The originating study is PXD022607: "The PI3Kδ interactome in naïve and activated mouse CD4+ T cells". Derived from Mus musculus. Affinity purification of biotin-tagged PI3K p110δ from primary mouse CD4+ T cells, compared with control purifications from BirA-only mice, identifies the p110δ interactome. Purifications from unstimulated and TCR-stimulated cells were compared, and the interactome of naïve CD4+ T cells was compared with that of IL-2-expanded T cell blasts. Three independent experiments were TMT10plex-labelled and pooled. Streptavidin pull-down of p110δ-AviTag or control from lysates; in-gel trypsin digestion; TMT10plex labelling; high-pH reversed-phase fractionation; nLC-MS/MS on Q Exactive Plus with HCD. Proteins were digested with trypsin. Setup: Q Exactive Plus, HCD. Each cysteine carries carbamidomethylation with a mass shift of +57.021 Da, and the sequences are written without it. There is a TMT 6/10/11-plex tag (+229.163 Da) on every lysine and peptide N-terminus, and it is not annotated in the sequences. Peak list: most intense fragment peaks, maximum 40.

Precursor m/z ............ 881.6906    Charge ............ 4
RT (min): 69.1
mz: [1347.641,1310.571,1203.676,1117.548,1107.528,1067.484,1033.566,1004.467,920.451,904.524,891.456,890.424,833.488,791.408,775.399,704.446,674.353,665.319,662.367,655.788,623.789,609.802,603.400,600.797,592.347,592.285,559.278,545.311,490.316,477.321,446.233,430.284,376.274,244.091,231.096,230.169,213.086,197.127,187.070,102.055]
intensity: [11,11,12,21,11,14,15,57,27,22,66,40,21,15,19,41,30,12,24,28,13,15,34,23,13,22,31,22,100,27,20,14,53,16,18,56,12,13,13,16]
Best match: TVDETDNLTEVSSGEQLDASGLEAETLNK
Match probability: 99%
Mass error: -3.8 ppm | Explained intensity: 61% | Cleavages seen: 16 of 28 | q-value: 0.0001 | Measured neutral mass: 3522.733 Da | Order not fixed by the main ion series: T1-V2, T9-E10, V11-S20, G21-L22
Annotated peaks: 376.27 y1; 490.32 y2; 603.40 y3; 704.45 y4; 833.49 y5; 904.52 y6; 1033.57 y7; 1203.68 y9; 430.28 b2; 545.31 b3; 674.35 b4; 775.40 b5; 890.42 b6; 1004.47 b7; 1117.55 b8; 1347.64 b10; 187.07 internal GE; 213.09 internal ET-H2O; 231.10 internal ET; 102.06 E immonium; 230.17 whole tag